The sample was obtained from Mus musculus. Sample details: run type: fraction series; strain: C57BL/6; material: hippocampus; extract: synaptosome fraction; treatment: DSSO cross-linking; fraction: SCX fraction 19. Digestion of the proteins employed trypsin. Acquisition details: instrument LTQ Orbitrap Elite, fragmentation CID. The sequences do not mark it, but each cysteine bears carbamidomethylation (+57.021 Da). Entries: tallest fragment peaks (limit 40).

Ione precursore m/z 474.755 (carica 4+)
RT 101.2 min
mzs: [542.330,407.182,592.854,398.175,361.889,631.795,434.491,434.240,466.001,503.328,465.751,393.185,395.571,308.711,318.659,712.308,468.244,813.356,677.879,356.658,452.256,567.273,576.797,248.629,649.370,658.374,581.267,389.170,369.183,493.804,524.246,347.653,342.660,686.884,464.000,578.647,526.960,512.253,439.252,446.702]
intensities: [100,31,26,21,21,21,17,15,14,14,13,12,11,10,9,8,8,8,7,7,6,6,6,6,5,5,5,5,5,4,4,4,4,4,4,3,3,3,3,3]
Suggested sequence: SGHELGMTPLQELSLRK, near certain
Mods: none
Calculated monoisotopic mass: 1894.9935 Da
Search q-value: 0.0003
Protein match: Brefeldin A-inhibited guanine nucleotide-exchange protein 2 (Arfgef2, A2A5R2)
Species: Mus musculus
Neutral mass: 1894.991 Da
Fragment matches:
y(5)^2: 308.711
b(7)-H2O^2: 347.653
b(7)^2: 356.658
y(9)^3: 361.889
y(10)^3: 395.571
b(8)-H2O^2: 398.175
b(8)^2: 407.182
y(11)^3: 439.252
b(9)-H2O^2: 446.702
PLQE internal: 468.244
y(8)^2: 493.804
y(4): 503.328
b(10)^2: 512.253
b(5): 524.246
y(9)^2: 542.330
b(11)-H2O^2: 567.273
b(6): 581.267
y(10)^2: 592.854
b(12)-H2O^2: 631.795
y(11)-H2O^2: 649.370
y(11)^2: 658.374
y(12)-H2O^2: 677.879
y(12)^2: 686.884
b(7): 712.308
b(8): 813.356